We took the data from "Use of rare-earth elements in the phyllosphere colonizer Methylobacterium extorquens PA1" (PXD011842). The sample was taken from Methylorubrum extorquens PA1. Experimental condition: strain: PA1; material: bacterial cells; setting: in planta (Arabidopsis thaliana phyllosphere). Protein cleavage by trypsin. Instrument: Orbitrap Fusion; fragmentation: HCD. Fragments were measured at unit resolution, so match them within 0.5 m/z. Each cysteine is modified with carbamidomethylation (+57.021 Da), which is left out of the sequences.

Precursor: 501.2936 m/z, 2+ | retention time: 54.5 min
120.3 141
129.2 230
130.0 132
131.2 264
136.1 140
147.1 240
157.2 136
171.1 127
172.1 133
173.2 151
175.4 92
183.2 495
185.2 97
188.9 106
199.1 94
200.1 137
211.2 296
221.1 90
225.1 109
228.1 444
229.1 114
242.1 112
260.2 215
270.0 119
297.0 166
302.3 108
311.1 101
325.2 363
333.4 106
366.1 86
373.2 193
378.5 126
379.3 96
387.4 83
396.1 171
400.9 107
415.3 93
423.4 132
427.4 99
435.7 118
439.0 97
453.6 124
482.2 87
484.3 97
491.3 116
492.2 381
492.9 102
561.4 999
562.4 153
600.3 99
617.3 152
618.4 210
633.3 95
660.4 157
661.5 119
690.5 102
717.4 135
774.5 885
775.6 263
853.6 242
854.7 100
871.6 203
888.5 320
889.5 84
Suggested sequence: LNGGVGMLLK
Probability correct: 99%
Runners-up: none found
Modified residues: none | Elemental formula: C44H80N12O12S | Calculated mass: 1000.5739 Da | Precursor error: -1.3 ppm | Explained intensity: 45% | Measured neutral mass: 1000.573 Da
Peak assignments:
m/z 147.1: y1
m/z 200.1: a2
m/z 211.2: b2-NH3
m/z 228.1: b2
m/z 260.2: y2
m/z 325.2: b4-NH3
m/z 373.2: y3
m/z 492.2: p-H2O 2+
m/z 561.4: y5
m/z 562.4: y5 13C
m/z 660.4: y6
m/z 717.4: y7
m/z 774.5: y8
m/z 775.6: y8 13C
m/z 888.5: y9
m/z 889.5: y9 13C